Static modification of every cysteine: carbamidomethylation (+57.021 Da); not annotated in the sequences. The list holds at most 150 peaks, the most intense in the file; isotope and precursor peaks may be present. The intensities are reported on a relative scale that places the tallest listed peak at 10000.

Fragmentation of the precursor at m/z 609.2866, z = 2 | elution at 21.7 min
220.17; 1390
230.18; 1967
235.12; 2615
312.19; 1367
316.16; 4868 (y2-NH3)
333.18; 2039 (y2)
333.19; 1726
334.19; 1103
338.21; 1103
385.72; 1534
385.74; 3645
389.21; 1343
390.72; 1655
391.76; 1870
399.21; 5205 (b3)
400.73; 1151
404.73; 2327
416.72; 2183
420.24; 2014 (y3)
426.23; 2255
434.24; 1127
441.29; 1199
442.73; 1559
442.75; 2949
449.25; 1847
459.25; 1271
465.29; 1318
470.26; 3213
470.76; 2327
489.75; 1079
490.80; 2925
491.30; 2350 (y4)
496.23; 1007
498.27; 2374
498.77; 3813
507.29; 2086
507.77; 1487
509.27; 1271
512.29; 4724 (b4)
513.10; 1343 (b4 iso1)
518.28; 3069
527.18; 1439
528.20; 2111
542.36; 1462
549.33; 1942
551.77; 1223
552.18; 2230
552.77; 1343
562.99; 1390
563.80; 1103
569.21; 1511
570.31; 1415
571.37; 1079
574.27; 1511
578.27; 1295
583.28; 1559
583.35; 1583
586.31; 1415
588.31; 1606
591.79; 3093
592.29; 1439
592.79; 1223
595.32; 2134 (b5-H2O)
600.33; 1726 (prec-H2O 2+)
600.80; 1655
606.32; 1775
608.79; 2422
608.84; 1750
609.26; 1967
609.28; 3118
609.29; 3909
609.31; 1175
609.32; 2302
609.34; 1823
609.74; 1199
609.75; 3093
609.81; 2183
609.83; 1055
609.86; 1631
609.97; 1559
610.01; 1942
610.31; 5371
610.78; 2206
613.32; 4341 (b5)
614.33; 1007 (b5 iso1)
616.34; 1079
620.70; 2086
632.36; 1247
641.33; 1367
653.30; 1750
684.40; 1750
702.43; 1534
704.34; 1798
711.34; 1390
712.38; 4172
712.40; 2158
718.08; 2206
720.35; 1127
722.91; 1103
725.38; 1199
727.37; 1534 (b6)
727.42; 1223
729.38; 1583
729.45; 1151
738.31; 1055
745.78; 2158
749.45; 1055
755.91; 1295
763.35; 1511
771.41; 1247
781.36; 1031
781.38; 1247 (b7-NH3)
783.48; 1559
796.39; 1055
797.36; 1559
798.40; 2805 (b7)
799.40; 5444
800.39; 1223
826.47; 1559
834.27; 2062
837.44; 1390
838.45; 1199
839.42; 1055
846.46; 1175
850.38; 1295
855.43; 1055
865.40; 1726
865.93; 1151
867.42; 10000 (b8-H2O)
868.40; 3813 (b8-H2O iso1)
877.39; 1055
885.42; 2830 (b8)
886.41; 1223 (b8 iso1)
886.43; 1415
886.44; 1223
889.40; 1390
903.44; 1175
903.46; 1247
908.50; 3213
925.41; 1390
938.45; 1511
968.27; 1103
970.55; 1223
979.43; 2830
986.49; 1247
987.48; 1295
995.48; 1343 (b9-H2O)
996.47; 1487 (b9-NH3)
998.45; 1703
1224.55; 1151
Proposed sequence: FNHITNASQW
Match confidence: firm, 99%
Modified residues: none | Formula: C55H76N16O16 | Monoisotopic mass: 1216.5625 Da | Mass error: -3.2 ppm | Protein match: Peptidyl-prolyl cis-trans isomerase NIMA-interacting 1 (PIN1, Q13526) | Location: 25-34 | Precursor neutral mass: 1216.559 Da

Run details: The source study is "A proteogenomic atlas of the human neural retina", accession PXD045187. In terms of species, the sample is from Homo sapiens. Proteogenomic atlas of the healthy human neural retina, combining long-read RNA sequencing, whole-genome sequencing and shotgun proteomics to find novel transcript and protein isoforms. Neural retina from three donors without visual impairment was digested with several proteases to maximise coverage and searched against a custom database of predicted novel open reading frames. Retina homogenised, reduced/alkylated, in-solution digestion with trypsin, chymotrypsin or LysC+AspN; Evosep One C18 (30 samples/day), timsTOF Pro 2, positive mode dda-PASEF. Sample details: material: neural retina; clinical group: healthy (no visual impairment). The peptides result from digestion with chymotrypsin. These spectra were measured on timsTOF Pro 2. MS2 resolution: low (0.5 m/z tolerance).